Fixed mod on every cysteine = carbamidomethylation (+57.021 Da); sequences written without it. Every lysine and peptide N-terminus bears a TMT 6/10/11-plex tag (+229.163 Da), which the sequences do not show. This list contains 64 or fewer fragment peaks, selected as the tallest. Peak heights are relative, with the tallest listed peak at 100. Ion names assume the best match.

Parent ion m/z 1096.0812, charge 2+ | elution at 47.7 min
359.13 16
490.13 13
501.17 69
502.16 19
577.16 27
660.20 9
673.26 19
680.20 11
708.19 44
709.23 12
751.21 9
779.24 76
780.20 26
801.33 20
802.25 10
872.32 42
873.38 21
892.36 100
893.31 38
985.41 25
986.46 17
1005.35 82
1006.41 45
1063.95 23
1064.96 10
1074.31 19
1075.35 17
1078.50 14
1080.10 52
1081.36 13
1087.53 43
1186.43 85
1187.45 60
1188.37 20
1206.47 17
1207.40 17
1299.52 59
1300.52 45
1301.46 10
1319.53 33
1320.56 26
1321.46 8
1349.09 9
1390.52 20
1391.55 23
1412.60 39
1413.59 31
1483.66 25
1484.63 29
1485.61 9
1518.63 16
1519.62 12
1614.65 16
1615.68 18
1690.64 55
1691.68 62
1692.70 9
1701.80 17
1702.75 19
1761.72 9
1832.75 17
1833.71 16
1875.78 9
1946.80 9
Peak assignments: 501.17 y5, 673.26 y7, 801.33 y8, 872.32 y9, 985.41 y10, 1186.43 y12, 1299.52 y13, 1412.60 y14, 1483.66 y15, 1614.65 y16, 1701.80 y17, 1832.75 y18, 359.13 b1, 490.13 b2, 577.16 b3, 708.19 b4, 779.24 b5, 892.36 b6, 1005.35 b7, 1206.47 b9, 1319.53 b10, 1390.52 b11, 1518.63 b12, 1690.64 b14, 1761.72 b15, 1081.36 y11-H2O, 1074.31 b8-H2O, 680.20 a4, 751.21 a5, 502.16 y5 iso1, 709.23 b4 iso1, 780.20 b5 iso1, 802.25 y8 iso1, 873.38 y9 iso1, 893.31 b6 iso1, 986.46 y10 iso1, 1006.41 b7 iso1, 1187.45 y12 iso1, 1300.52 y13 iso1, 1320.56 b10 iso1, 1413.59 y14 iso1, 1484.63 y15 iso1, 1519.62 b12 iso1, 1615.68 y16 iso1, 1691.68 b14 iso1, 1702.75 y17 iso1, 1833.71 y18 iso1
Rank 1: EMSMALLSNLAQGDALAAR, almost certain, 99%
Formula: C89[13C]4H160N25[15N]O30S2
Theoretical neutral mass: 2190.1340 Da
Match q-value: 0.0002
Neutral mass: 2190.148 Da
Residues the ladder does not order: S8-N9, G13-D14, L16-R19

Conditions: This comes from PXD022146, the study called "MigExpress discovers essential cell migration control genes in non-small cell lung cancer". The specimen is from Homo sapiens. Experimental condition: material: cultured cells (cell lysate); medium: RPMI with 10% FBS. Protein cleavage by trypsin. How were the spectra acquired? On Orbitrap Fusion Lumos, using CID. Low-resolution MS/MS; allow 0.5 m/z on fragment masses.